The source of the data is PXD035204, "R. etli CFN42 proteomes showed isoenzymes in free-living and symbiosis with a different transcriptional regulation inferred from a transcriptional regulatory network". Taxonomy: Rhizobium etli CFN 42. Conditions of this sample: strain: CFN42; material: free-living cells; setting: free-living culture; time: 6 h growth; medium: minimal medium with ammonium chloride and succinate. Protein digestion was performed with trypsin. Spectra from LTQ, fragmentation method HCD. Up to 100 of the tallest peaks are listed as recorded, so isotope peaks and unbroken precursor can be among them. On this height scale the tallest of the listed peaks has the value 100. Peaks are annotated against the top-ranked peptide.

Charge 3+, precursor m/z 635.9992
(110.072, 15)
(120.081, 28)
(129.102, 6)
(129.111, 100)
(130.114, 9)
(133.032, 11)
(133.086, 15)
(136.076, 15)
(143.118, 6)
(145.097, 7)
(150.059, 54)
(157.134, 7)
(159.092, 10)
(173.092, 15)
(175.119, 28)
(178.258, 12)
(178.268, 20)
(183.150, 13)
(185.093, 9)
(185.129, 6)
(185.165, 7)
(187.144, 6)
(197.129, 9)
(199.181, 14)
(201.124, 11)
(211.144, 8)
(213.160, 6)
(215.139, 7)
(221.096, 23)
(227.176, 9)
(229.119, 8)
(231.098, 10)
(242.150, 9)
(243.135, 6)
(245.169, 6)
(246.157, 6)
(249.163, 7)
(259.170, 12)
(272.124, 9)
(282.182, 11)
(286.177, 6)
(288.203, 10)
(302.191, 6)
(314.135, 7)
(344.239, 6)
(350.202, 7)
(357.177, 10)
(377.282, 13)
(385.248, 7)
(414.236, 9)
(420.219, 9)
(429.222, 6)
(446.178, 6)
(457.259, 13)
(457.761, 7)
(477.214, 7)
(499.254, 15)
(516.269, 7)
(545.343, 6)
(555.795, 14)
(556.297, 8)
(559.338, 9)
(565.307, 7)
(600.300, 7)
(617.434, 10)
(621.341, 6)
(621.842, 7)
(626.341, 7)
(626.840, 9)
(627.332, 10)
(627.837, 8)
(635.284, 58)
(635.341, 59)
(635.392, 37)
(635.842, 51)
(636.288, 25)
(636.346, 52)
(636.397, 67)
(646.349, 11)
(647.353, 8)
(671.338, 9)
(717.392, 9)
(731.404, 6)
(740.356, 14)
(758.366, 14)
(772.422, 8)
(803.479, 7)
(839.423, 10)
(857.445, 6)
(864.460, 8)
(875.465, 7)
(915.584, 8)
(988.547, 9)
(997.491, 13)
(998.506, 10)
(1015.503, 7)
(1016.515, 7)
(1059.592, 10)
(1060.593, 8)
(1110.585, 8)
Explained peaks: 150.059 = y1, 221.096 = y2, 173.092 = b2, 740.356 = b8-H2O, 758.366 = b8, 997.491 = b11-H2O, 839.423 = b9-H2O, 671.338 = b7, 414.236 = b4, 1110.585 = b12-H2O, 1016.515 = b11+i, 1015.503 = b11, 145.097 = a2, 600.300 = b6, 857.445 = b9, 286.177 = b3
Proposed sequence: TALQDAASVASLLITTEAM, probability 0.99
PTMs: none; Precursor mass error: -0.4 ppm